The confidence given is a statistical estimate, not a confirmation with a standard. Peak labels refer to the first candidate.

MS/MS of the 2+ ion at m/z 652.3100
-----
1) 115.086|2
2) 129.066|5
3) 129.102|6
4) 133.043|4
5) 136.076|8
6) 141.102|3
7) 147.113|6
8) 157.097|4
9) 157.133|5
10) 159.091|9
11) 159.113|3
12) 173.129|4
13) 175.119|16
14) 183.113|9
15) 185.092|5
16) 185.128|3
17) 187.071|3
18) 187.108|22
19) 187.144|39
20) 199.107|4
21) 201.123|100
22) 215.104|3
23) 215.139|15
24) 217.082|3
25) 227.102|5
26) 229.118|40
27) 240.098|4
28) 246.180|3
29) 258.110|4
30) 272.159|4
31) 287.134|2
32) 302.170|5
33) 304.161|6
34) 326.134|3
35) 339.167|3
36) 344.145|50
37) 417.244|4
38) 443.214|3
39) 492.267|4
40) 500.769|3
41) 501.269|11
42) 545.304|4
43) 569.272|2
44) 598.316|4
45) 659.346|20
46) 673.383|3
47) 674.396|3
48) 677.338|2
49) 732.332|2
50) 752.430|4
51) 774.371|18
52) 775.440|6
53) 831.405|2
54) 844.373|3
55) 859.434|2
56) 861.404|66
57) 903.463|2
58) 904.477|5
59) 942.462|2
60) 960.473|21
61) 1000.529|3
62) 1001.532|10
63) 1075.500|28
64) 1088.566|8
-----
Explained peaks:
201.123  a2
861.404  y7
344.145  b3
229.118  b2
1075.500  y9
187.108  int. VS
960.473  y8
659.346  y5
774.371  y6
175.119  y1
304.161  y2
545.304  y4
417.244  y3
326.134  b3-18
844.373  y7-17
215.104  int. DV
159.113  int. VS-28
443.214  b4
942.462  y8-18
287.134  y2-17
ID: DLDVSDNQLER [0.99]
Modifications: none
Chemical formula: C52H86N16O23
Error: +0.2 ppm
Intensity explained: 63%
Backbone bonds with an ion: 9 of 10
Source protein: Vasorin (VASN, Q6EMK4)
Species: Homo sapiens
Order taken from the database: D1-L2

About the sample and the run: The sample is from Homo sapiens. The sample: material: urine; clinical group: healthy; extract: protein fraction (ultrafiltration retentate, digested); fraction: fraction 3-5; method: LC-MS/MS, Q Exactive. The experiment used HCD for fragmentation.